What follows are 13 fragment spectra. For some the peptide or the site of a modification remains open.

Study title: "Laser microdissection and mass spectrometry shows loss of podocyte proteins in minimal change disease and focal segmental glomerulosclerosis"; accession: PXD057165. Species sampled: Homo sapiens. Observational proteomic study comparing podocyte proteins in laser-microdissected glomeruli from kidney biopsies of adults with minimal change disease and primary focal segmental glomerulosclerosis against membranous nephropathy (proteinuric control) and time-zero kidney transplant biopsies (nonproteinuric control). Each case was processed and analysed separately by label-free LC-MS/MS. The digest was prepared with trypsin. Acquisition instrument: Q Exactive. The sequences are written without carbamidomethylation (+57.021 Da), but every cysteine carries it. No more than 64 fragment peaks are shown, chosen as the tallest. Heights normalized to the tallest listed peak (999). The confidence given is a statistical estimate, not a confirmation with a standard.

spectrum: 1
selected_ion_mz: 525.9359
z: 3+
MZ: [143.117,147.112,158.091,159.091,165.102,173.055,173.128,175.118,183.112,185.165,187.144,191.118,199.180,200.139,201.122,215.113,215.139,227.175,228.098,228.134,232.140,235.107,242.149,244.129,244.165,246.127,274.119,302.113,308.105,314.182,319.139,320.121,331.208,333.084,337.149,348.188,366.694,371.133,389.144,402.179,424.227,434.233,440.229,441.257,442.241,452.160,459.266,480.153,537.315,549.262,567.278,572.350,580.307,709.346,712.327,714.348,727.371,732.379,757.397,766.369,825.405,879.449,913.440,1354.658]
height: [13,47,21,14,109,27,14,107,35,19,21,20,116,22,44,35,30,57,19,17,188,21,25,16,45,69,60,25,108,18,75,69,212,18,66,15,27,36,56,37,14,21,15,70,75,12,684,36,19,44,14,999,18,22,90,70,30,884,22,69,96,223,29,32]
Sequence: PGTIRGDFCIQVGR (very likely)
Precursor neutral mass: 1574.786 Da
Fragment matches:
y1-NH3 158.091
internal GD 173.055
y1 175.118
internal TI-CO 187.144
y2-NH3 215.113
internal TI 215.139
a3 228.134
y2 232.140
internal IQ 242.149
internal CI-CO 246.127
internal CI 274.119
internal FC 308.105
y3-NH3 314.182
internal GDF 320.121
y3 331.208
y6++ 366.694
internal CIQ 402.179
y7++ 440.229
y4-H2O 441.257
y4-NH3 442.241
y4 459.266
internal GDFC 480.153
y5 572.350
y6 732.379
y7 879.449

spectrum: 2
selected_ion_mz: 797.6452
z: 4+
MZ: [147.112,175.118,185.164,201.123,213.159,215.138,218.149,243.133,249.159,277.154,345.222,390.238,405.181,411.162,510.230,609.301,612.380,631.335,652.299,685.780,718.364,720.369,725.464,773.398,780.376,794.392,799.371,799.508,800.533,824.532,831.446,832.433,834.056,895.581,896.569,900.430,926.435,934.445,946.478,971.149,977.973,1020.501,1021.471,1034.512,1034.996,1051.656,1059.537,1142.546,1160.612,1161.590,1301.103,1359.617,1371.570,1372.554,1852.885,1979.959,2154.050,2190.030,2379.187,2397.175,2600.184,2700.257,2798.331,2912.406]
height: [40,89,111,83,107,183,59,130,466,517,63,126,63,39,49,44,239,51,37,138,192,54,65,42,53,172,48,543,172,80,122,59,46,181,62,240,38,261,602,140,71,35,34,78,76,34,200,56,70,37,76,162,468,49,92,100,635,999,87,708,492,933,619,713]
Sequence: YLIVVTDGHPLEGYK[Methyl]EPCGGLEDAVNEAK (long shot); else YLIVVTDGHPLE[Methyl]GYKEPCGGLEDAVNEAK (long shot); else YLIVVTDGHPLEGYKE[Methyl]PCGGLEDAVNEAK (long shot)
Precursor neutral mass: 3186.552 Da
Fragment matches (top candidate):
y1 147.112
y2-NH3 201.123
y2 218.149
a2 249.159
b2 277.154
b3 390.238
internal TDGH 411.162
y6 631.335
y25+++ 900.430
y27+++ 971.149
b18-H2O++ 1034.512
b18-NH3++ 1034.996
y13 1359.617
y20 2190.030
y24 2600.184
y26 2798.331

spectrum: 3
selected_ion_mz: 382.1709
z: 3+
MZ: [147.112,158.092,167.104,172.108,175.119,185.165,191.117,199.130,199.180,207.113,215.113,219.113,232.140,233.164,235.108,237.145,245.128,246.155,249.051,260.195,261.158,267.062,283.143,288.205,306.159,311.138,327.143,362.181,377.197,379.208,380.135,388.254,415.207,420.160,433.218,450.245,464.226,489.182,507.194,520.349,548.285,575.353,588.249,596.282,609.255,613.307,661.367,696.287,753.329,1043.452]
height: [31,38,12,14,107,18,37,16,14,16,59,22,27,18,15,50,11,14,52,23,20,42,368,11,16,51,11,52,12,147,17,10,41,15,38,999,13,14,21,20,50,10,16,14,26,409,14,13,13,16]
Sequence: TGILEESMAR + a calcium ion in place of two protons (+37.947 Da) (site open) (toss-up)
Precursor neutral mass: 1143.491 Da
Fragment matches:
y1-NH3 158.092
y1 175.119
y2 246.155
y3 377.197
y4 464.226
y9 1043.452

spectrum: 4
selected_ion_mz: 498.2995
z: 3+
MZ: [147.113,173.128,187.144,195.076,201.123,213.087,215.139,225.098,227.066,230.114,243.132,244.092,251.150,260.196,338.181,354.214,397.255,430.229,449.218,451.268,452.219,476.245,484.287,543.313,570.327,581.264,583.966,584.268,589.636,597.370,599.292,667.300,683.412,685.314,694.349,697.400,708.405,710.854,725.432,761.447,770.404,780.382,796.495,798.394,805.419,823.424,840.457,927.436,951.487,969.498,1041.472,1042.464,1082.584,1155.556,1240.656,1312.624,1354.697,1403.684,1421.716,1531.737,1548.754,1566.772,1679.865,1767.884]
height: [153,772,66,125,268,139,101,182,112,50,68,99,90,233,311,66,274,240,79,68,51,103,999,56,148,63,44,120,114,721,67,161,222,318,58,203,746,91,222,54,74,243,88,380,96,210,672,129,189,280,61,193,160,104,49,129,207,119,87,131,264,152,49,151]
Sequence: K[Methyl]GLEQLLVGGSHLK (likely); else KGLE[Methyl]QLLVGGSHLK (long shot)
Precursor neutral mass: 1491.877 Da
Fragment matches (top candidate):
y1 147.113
y2 260.196
y3 397.255
y4 484.287
b5 570.327
b6 683.412
y7 697.400
b7 796.495

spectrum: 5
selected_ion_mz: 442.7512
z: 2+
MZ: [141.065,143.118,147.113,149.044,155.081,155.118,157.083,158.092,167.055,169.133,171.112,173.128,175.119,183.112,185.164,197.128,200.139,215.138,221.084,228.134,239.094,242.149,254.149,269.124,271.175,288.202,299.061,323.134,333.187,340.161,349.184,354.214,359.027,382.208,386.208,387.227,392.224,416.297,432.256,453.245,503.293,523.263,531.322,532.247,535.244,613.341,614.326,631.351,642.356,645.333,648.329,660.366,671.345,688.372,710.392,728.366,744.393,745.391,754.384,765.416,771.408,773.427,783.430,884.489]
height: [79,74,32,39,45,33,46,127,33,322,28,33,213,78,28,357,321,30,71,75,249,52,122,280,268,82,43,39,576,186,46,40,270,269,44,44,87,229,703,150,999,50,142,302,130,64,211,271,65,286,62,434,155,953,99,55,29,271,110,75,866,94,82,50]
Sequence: [Delta:H(2)C(2)]-LGGQAVGTR (very likely)
Precursor neutral mass: 883.488 Da
Fragment matches:
internal AV-CO 143.118
y1-NH3 158.092
a2 169.133
internal AV 171.112
y1 175.119
b2 197.128
internal AVG 228.134
b3 254.149
y3 333.187
a4 354.214
b4 382.208
y4 432.256
b5 453.245
y5 503.293
y6-H2O 613.341
y6-NH3 614.326
y6 631.351
y7-NH3 671.345
y7 688.372
y8-NH3 728.366
y8 745.391
precursor 884.489

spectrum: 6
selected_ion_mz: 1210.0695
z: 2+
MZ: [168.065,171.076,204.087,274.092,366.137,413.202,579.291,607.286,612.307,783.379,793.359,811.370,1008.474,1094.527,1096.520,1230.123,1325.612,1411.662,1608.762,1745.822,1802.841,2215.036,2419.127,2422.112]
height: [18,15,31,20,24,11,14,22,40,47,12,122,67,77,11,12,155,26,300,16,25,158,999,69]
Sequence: GFP[Oxidation]GLEGHP[Oxidation]GLP[Oxidation]GFP[Oxidation]GPEGPP[Oxidation]GP[Oxidation]R (long shot); else GFP[Oxidation]GLEGHP[Oxidation]GLP[Oxidation]GFP[Oxidation]GPEGP[Oxidation]P[Oxidation]GPR (long shot)
Precursor neutral mass: 2418.124 Da
Fragment matches (top candidate):
internal P[Oxidation]G 171.076
internal P[Oxidation]GLE 413.202
internal P[Oxidation]GLEGH 607.286
y6 612.307
a8 783.379
b8-H2O 793.359
b8 811.370
y10 1008.474
b11 1094.527
y13 1325.612
b14 1411.662
y16 1608.762
y17 1745.822
y18 1802.841
y22 2215.036
precursor 2419.127

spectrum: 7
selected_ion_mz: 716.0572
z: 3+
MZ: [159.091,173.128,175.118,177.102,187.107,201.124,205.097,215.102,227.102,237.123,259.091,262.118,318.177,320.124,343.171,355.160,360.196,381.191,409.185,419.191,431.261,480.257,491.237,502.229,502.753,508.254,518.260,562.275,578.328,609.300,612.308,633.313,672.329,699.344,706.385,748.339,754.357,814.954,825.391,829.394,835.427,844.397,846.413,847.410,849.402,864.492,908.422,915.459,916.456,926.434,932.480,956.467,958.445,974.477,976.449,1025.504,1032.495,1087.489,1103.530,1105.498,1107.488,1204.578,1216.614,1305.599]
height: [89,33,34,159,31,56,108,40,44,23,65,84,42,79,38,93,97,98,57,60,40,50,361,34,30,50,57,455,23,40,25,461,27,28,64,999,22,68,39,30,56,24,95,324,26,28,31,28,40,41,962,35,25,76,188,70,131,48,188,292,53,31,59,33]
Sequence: unidentified
Precursor neutral mass: 2145.150 Da

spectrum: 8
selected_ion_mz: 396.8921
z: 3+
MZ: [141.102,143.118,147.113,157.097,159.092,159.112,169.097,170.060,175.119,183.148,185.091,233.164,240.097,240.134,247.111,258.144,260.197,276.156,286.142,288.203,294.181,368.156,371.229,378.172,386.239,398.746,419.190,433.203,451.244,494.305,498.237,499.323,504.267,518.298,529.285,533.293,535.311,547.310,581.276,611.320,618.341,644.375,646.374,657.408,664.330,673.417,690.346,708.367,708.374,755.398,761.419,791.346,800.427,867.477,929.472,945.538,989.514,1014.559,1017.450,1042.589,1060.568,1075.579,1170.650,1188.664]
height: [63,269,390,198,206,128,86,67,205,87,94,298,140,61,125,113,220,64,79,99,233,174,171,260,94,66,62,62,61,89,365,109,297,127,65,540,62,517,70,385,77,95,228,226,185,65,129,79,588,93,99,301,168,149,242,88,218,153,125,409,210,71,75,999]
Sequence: no peptide assigned
Precursor neutral mass: 1187.654 Da

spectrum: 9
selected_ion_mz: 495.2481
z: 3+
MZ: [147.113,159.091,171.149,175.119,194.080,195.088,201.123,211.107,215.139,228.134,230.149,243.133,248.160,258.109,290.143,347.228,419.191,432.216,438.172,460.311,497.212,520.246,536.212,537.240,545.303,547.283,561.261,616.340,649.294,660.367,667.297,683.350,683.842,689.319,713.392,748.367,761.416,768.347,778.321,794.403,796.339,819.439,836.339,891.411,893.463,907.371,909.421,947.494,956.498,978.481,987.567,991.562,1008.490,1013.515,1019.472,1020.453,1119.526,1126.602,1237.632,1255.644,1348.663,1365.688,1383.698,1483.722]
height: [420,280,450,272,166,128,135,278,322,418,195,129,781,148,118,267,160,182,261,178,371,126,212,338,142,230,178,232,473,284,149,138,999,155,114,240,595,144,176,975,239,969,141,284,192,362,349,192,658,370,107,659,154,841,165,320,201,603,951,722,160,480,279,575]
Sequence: HN[Deamidated]GQVWTLKEDR (very likely)
Precursor neutral mass: 1482.722 Da
Fragment matches:
imm. W 159.091
y1 175.119
y2 290.143
y3 419.191
b4 438.172
b5 537.240
y4 547.283
y5 660.367
y6 761.416
y7 947.494
precursor 1483.722

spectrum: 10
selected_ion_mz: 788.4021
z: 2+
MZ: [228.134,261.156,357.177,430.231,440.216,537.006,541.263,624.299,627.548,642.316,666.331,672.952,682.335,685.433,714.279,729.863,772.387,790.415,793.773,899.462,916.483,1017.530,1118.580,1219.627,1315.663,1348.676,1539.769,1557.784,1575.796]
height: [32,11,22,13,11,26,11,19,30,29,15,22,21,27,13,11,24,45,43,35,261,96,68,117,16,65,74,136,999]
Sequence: AGVETTTPSK[Methyl]QSNNK (long shot)
Precursor neutral mass: 1574.790 Da
Fragment matches:
b3 228.134
y2 261.156
b4 357.177
b5-H2O 440.216
b6-H2O 541.263
y12-NH3++ 666.331
y8-NH3 899.462
y8 916.483
y9 1017.530
y10 1118.580
y11 1219.627
y12 1348.676
precursor 1575.796

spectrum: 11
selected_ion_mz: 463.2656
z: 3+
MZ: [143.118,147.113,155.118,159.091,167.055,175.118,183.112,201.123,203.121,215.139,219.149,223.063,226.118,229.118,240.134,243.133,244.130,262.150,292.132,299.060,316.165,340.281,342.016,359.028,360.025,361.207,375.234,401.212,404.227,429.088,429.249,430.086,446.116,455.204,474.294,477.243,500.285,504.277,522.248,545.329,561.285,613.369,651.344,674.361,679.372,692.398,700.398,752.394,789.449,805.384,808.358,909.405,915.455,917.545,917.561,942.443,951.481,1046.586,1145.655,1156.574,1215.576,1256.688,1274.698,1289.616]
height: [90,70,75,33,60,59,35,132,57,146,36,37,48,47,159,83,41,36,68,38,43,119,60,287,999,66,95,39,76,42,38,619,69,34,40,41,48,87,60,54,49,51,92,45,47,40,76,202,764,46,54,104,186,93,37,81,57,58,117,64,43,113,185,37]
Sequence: IEVEKPFAIAK[Methyl]E (likely); else IEVEKPFAIAKE[Methyl] (long shot)
Precursor neutral mass: 1386.775 Da
Fragment matches (top candidate):
a2 215.139
b2 243.133
internal PFA 316.165
y3 361.207
internal PFAI 429.249
y4 474.294
internal PFAIA 500.285
y5 545.329
y6 692.398
y7 789.449
y8 917.545
y9 1046.586
y10 1145.655
y11-H2O 1256.688
y11 1274.698

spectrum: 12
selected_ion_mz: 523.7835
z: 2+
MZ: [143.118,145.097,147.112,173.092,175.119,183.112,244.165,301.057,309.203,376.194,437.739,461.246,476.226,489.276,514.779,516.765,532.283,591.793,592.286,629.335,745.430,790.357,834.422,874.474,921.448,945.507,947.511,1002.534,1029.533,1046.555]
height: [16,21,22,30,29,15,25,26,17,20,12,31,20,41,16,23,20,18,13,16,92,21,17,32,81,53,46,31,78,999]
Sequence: TAENK[Methyl]LSNR (very likely)
Precursor neutral mass: 1045.552 Da
Fragment matches:
a2 145.097
b2 173.092
y1 175.119
y3 376.194
y7++ 437.739
y4 489.276
precursor-H2O++ 514.779
y6 745.430
y7 874.474
y8 945.507
precursor 1046.555

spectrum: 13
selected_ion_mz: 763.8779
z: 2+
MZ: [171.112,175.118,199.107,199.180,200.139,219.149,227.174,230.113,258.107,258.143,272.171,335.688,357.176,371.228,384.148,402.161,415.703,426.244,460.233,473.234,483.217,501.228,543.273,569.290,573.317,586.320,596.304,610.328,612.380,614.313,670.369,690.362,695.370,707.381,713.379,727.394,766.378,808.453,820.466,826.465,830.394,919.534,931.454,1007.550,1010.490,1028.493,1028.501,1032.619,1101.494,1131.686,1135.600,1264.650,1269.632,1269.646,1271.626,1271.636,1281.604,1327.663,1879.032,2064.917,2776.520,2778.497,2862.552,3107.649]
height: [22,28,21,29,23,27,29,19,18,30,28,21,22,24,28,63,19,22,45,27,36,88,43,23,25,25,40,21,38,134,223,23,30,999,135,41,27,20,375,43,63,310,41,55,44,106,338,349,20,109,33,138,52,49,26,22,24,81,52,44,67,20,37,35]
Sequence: no reliable match
Precursor neutral mass: 1525.741 Da